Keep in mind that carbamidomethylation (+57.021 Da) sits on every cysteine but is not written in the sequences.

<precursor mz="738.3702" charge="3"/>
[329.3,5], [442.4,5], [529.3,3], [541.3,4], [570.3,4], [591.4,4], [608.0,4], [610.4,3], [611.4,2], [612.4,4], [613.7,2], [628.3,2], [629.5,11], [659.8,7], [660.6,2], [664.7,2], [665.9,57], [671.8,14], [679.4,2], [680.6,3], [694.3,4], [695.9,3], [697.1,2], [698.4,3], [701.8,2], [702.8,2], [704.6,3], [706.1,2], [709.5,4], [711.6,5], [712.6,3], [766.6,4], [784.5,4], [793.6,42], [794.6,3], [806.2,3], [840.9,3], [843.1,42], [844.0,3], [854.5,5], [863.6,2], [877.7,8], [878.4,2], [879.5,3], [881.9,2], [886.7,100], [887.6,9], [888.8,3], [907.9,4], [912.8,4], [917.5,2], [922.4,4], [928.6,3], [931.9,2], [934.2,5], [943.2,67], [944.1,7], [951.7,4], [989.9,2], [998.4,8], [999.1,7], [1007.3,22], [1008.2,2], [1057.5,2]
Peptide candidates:
1) SLQLSVDNVTVEGQMAGAHTR [99%]
Molecular formula: C91H153N29O33S
Calculated mass: 2212.0906 Da
Precursor error: -0.8 ppm
Bond coverage: 8 of 20
Order not fixed by the main ion series: S1-L2, D7-V9, T10-M15, G17-R21
Identified fragments: b3 (329.3), b4 (442.4), y5 (541.3), b6-H2O (610.4), y6 (612.4), b6 (628.3), y12++ (629.5), y19-H2O+++ (665.9), b13++ or y19+++ (671.8), y15++ (793.6), y16++ (843.1), y17++ (886.7), y18++ (943.2), y19-NH3++ or y19-H2O++ (998.4), y19++ (1007.3)

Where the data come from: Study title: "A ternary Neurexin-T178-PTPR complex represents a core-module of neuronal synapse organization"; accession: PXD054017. The study's record names Mus musculus and Rattus norvegicus. Sample details: material: brain membrane fraction; treatment: affinity purification with anti-NXPH3; method: Orbitrap Elite, CID top10. Digestion enzyme: trypsin. The peptide ions were fragmented by CID. Fragment m/z values are accurate only to about 0.5.